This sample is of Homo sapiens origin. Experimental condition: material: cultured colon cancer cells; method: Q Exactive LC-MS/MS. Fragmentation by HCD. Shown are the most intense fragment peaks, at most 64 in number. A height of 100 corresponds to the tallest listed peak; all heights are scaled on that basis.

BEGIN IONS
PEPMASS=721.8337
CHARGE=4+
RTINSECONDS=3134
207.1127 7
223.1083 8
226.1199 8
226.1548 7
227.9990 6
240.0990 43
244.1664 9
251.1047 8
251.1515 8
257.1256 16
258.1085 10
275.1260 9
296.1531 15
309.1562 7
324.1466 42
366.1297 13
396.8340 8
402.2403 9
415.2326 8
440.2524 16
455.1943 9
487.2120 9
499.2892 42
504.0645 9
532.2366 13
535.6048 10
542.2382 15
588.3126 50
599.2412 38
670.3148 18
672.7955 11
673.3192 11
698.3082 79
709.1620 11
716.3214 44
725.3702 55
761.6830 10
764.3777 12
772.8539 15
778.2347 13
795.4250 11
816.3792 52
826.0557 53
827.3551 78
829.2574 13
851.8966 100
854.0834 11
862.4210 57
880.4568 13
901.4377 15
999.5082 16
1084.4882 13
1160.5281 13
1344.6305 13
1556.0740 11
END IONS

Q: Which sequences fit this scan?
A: HWMSGVEQQVASLSGQC[Carbamidomethyl]HHHGENLR
How sure: 99%

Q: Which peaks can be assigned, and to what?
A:
240.0990: internal EQ-H2O
257.1256: internal QQ
258.1085: internal EQ
275.1260: internal HH
296.1531: a2
324.1466: b2
542.2382: b9++
588.3126: y5
599.2412: b5
670.3148: a6
672.7955: y11++
698.3082: b6
716.3214: y12++
725.3702: y6
772.8539: y13++
816.3792: y14++
827.3551: b7
851.8966: y15++
862.4210: y7
901.4377: y16++

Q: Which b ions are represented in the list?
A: b2, b5, b6, b7 and b9.

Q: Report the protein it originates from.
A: SUN domain-containing protein 1 (SUN1, O94901), residues 360 to 384.

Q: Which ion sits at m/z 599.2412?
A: The peak at m/z 599.2412 is b5: the first 5 residues (HWMSG), charge 1+.

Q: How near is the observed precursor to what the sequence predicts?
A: The deviation from the calculated m/z of 721.8333 is +0.5 ppm.